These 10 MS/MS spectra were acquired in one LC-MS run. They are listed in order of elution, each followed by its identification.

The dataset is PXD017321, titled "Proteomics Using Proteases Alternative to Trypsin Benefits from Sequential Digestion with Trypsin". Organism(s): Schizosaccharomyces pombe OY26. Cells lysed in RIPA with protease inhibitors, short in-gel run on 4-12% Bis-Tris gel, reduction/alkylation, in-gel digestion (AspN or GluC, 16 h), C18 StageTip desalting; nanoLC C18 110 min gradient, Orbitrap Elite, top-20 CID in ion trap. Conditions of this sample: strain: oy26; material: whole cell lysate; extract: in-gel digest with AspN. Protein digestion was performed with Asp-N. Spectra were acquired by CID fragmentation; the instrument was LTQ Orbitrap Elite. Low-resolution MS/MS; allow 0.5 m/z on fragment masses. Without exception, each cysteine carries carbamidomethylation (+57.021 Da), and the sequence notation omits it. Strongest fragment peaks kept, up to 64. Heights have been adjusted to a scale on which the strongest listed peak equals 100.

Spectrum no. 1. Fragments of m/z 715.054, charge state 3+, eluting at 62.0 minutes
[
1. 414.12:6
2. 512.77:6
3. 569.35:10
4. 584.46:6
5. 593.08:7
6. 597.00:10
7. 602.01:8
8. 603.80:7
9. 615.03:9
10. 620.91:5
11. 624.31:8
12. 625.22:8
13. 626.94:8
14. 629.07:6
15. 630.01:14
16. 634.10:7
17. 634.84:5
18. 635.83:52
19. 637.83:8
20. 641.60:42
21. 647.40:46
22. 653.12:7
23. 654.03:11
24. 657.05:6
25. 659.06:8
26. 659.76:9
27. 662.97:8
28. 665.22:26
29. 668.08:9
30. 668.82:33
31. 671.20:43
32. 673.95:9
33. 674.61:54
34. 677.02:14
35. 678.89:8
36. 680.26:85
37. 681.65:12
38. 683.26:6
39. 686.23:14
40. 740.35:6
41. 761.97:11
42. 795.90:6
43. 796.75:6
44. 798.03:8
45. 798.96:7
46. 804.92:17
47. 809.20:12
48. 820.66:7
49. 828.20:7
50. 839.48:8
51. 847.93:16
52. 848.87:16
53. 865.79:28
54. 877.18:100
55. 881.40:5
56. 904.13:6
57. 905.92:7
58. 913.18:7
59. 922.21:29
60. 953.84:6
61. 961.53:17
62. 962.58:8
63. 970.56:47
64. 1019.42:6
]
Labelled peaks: 414.12: b4, 512.77: b9^2, 569.35: b10^2, 624.31: b6-NH3 or b11-H2O^2, 647.40: b17^3, 677.02: y18^3, 680.26: b18^3, 681.65: b12-H2O^2, 798.03: b14^2, 809.20: y14^2, 848.87: b15^2, 865.79: y15^2, 922.21: y16^2
Best hit: DGKLLNNLRIKNTNTNEVS (confidence 0.99)
Theoretical neutral mass: 2142.1393 Da; Stretches of unproven order: G2-K3, N6-R9, K11-N14, N16-E17

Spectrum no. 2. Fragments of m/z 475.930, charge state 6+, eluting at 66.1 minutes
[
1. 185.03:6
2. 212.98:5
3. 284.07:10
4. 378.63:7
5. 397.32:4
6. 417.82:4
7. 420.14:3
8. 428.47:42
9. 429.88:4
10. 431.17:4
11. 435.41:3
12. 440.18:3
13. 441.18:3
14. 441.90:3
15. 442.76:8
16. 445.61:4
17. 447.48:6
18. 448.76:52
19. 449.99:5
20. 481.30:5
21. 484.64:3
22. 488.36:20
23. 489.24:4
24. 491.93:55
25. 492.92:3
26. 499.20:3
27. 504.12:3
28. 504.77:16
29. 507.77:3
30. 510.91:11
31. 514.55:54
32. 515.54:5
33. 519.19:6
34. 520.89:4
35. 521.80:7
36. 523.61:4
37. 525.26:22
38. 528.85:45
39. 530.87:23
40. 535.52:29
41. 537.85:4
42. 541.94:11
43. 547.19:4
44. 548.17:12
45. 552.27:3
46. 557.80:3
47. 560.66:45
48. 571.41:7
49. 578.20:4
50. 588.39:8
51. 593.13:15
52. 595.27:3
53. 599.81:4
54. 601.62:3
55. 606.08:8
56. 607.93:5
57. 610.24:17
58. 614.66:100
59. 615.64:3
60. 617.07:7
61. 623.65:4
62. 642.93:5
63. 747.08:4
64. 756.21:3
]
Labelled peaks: 212.98: b2, 284.07: b3, 397.32: b4, 504.77: y13^3 or b15^3, 514.55: y4, 515.54: y4 M+1
Best hit: DPALSETGIKEAKLGGERLKSRGYKF (confidence 0.99)
Theoretical neutral mass: 2849.5399 Da; Stretches of unproven order: D1-P2, S5-R22, G23-F26

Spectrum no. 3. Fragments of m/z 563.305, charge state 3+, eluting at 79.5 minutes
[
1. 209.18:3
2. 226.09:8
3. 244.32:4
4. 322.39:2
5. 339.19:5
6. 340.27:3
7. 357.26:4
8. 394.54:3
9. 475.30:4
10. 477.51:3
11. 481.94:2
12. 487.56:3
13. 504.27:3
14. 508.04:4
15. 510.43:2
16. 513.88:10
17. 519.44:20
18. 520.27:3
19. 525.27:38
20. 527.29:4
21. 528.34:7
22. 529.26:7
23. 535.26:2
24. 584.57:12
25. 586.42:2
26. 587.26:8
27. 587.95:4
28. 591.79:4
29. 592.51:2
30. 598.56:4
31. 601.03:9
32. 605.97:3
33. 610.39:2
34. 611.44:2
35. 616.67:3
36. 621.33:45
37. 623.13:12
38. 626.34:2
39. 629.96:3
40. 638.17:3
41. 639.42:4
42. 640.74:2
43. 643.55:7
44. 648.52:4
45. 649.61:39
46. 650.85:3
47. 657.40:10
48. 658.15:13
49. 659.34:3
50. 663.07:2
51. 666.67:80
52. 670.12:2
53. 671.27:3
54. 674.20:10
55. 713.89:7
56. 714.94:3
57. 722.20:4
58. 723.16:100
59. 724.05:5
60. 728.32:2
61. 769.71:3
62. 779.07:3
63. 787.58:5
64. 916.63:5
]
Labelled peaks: 357.26: b3, 525.27: y13^3, 586.42: b6, 587.26: y9^2, 623.13: y10^2, 649.61: b11-H2O^2, 657.40: y11-H2O^2, 666.67: y11^2, 723.16: y12^2, 787.58: y6, 916.63: y7
Best hit: DKLSAAWEEERKLL (confidence 0.99)
Theoretical neutral mass: 1686.8941 Da; Stretches of unproven order: E9-L14

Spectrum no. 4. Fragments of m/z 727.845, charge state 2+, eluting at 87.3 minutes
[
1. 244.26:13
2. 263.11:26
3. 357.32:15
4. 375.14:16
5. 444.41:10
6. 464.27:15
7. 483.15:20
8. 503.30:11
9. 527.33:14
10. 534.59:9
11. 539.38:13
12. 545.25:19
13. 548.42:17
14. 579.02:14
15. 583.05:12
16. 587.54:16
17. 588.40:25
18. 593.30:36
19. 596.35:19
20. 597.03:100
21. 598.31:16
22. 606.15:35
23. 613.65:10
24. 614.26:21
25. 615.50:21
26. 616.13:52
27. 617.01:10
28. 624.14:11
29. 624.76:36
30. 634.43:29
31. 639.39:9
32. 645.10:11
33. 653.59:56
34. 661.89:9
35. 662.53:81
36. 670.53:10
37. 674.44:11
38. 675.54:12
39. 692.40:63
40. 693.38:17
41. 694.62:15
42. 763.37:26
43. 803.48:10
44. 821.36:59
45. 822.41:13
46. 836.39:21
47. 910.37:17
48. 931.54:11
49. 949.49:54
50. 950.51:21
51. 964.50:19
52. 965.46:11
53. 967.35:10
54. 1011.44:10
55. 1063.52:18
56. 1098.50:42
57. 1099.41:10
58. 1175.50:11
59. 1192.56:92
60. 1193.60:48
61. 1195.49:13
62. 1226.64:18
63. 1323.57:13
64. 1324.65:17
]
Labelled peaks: 263.11: y2, 357.32: b3, 444.41: b4, 527.33: b5-H2O, 545.25: b5, 597.03: b10^2, 634.43: y5, 662.53: b11^2, 670.53: y11^2, 674.44: b6-H2O, 692.40: b6, 693.38: b6 M+1, 763.37: y6, 803.48: b7-H2O, 821.36: b7, 822.41: b7 M+1, 910.37: y7, 931.54: b8-H2O, 949.49: b8, 950.51: b8 M+1, 1011.44: y8, 1063.52: b9, 1098.50: y9, 1099.41: y9 M+1, 1175.50: b10-NH3, 1192.56: b10, 1193.60: b10 M+1, 1226.64: y10, 1323.57: b11
Best hit: DIKSTFEQNEMI (confidence 0.99)
Theoretical neutral mass: 1453.6759 Da; Stretches of unproven order: none

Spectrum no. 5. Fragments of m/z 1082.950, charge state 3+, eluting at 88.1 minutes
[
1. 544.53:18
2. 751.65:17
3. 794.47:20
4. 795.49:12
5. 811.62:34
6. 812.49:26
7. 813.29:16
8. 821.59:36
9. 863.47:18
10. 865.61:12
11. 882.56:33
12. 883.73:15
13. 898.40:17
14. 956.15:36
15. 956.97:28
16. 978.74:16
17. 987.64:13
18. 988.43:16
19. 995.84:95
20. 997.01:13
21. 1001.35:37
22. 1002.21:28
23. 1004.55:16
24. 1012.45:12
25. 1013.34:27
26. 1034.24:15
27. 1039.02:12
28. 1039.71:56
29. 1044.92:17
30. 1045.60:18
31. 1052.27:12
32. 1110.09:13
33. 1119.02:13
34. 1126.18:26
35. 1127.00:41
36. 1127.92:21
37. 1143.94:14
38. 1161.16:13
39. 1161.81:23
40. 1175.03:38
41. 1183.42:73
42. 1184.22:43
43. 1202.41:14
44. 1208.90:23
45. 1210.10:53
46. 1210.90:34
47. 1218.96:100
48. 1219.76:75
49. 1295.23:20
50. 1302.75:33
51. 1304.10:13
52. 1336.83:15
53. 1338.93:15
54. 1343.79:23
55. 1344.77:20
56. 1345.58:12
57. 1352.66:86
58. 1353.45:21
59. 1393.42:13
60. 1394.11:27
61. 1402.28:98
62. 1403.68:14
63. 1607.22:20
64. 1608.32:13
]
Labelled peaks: 544.53: y5, 751.65: b22^3, 794.47: y8-NH3, 795.49: y8-NH3 M+1, 811.62: y8, 865.61: y9-NH3, 882.56: y9, 883.73: y9 M+1, 956.15: b19^2, 978.74: y10-NH3, 987.64: y29^3, 995.84: y10, 997.01: y10 M+1, 1013.34: b20^2, 1039.71: b31^3, 1044.92: y31^3, 1045.60: a10, 1127.00: b22^2, 1183.42: b23^2, 1208.90: y25^2, 1218.96: b24^2, 1302.75: b26^2, 1336.83: y13, 1352.66: b27^2, 1402.28: b28^2
Best hit: DGDKTKWGGKGVLKAVGNVNNIIAPAVVKANL (confidence 0.90)
Theoretical neutral mass: 3245.8248 Da; Stretches of unproven order: G2-D3, K4-W7, G8-V19, N21-I22, P25-A26, K29-N31

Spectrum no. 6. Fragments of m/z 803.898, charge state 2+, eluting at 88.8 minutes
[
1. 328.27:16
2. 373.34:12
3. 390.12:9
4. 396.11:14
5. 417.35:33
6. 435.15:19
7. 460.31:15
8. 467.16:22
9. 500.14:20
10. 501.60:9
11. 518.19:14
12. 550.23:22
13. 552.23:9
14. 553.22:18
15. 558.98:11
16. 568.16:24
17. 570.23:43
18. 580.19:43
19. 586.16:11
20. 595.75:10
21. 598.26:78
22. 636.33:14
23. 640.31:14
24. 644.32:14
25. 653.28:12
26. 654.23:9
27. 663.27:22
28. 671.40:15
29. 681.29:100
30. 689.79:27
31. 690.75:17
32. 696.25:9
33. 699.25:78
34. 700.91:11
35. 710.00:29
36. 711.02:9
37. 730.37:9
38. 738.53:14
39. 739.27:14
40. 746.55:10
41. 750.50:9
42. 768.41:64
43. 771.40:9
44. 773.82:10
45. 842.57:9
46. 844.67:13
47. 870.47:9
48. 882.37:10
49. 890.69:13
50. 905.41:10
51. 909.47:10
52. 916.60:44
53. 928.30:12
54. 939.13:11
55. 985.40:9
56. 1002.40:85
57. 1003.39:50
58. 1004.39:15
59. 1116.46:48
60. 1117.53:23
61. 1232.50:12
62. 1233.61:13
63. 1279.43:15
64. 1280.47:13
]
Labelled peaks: 328.27: b3, 558.98: y10^2, 640.31: y11^2, 644.32: y6, 689.79: y12^2, 746.55: y13^2, 905.41: y8, 985.40: y9-NH3, 1002.40: y9, 1003.39: y9 M+1, 1116.46: y10, 1117.53: y10 M+1, 1232.50: b10, 1279.43: y11, 1280.47: y11 M+1
Best hit: DIVYNPTCRLGEGI (confidence 0.99)
Theoretical neutral mass: 1605.7821 Da; Stretches of unproven order: T7-C8, R9-L10, G11-I14

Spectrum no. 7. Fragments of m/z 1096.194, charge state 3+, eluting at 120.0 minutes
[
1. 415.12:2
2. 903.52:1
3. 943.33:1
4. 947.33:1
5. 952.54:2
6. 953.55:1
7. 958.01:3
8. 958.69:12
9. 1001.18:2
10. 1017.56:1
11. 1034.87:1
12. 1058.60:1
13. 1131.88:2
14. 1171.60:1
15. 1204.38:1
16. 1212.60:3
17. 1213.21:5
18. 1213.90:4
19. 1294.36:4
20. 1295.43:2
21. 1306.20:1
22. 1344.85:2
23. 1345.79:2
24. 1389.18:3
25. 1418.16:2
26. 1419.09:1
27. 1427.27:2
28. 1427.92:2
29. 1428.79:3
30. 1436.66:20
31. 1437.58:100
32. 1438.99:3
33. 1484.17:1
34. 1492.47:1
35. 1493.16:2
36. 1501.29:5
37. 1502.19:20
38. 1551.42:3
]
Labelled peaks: 952.54: y17^2, 1001.18: y26^3, 1212.60: y21^2, 1294.36: y22^2, 1427.92: y25-H2O^2, 1436.66: y25^2, 1501.29: y26^2
Best hit: DAVEPSTYYIDEGTFLRTGLKFAYIGDNM (confidence 0.90)
Theoretical neutral mass: 3285.5540 Da; Stretches of unproven order: D1-V3, P5-T7, Y9-E12, G13-M29

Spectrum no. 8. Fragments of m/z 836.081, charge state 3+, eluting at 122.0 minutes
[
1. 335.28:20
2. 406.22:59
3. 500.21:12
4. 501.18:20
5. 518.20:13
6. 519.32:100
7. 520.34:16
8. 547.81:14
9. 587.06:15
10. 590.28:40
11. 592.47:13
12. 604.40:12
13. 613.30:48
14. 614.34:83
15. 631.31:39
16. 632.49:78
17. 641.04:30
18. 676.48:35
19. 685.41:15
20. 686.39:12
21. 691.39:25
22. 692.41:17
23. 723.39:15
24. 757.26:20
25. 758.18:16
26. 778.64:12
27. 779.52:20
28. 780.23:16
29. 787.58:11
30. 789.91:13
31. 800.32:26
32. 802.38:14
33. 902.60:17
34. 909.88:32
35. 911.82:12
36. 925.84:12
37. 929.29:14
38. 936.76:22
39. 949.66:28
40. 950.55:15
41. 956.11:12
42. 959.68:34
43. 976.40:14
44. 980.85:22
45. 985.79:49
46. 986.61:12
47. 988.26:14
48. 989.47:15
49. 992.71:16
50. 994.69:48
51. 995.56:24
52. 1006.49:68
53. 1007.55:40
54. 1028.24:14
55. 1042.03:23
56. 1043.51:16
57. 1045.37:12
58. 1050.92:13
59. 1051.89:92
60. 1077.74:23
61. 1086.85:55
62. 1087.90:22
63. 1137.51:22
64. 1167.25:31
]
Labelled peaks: 335.28: y2, 406.22: y3, 519.32: y4, 520.34: y4 M+1, 590.28: y5, 641.04: b12-H2O^2, 676.48: b13-H2O^2, 685.41: b13^2, 691.39: y6, 779.52: b15^2, 802.38: y7-H2O, 989.47: y9-NH3, 994.69: b19^2, 1006.49: y9, 1007.55: y9 M+1, 1042.03: b20-H2O^2, 1077.74: b21-H2O^2, 1086.85: b21^2, 1137.51: y10
Best hit: DEGRDLIITVVSAMGEETALACR (confidence 0.90)
Theoretical neutral mass: 2505.2203 Da; Stretches of unproven order: D1-A13, C22-R23

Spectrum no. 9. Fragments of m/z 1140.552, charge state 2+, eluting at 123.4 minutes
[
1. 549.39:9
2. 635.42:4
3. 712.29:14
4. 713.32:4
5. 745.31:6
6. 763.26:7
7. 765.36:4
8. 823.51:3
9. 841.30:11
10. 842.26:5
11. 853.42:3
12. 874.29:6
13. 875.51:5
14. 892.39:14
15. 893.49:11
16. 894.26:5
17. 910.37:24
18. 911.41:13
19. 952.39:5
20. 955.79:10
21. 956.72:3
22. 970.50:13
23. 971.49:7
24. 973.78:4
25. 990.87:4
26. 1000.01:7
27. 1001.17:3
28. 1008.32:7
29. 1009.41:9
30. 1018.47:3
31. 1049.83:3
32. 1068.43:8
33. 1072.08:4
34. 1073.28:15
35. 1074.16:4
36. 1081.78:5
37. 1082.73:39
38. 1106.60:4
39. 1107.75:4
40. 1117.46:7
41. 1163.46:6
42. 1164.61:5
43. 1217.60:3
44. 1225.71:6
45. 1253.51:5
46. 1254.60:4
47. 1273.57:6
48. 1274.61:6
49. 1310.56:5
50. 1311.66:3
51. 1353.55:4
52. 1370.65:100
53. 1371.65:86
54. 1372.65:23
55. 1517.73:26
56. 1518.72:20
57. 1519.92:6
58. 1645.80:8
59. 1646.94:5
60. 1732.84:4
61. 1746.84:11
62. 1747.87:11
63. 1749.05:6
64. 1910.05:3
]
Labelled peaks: 549.39: y4, 635.42: b6, 712.29: y5, 713.32: y5 M+1, 745.31: b7-H2O, 763.26: b7, 841.30: y6, 842.26: y6 M+1, 892.39: b8-H2O, 910.37: b8, 911.41: b8 M+1, 952.39: y7-H2O, 955.79: y15^2, 970.50: y7, 971.49: y7 M+1, 990.87: y16^2, 1117.46: y8, 1163.46: b11, 1164.61: b11 M+1, 1273.57: y10, 1274.61: y10 M+1, 1310.56: b12, 1311.66: b12 M+1, 1353.55: y11-NH3, 1370.65: y11, 1371.65: y11 M+1, 1517.73: y12, 1518.72: y12 M+1, 1645.80: y13, 1646.94: y13 M+1, 1746.84: y14, 1747.87: y14 M+1
Best hit: DIAAYTQFPGVFEEYRQFV (confidence 0.99)
Theoretical neutral mass: 2279.0899 Da; Stretches of unproven order: D1-A3, G10-V11, R16-V19

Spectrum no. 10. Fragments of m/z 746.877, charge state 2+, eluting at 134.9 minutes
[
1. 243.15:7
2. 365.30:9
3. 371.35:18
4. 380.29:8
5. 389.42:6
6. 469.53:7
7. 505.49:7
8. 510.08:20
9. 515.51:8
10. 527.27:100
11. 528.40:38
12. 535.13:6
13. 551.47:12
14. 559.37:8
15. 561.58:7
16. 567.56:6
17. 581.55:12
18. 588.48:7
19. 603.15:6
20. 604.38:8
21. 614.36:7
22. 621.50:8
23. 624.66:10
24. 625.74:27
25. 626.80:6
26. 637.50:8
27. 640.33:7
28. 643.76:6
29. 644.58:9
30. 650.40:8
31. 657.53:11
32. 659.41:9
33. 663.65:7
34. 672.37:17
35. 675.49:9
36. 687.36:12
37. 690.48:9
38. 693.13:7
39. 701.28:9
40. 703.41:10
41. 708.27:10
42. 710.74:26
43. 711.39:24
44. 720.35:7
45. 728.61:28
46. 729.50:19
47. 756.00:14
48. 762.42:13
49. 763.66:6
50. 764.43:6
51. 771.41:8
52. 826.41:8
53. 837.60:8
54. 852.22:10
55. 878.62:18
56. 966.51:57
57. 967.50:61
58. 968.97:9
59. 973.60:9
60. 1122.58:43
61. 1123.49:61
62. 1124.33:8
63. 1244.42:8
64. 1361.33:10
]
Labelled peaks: 243.15: b2, 371.35: b3, 527.27: y5, 528.40: y5 M+1, 762.42: b6, 878.62: y8, 966.51: b8, 1122.58: y10
Best hit: (ac)-SLQPFFGFPPTVN (confidence 0.90)
Theoretical neutral mass: 1491.7398 Da; Stretches of unproven order: S1-L2, P4-F5, G7-F8, P9-N13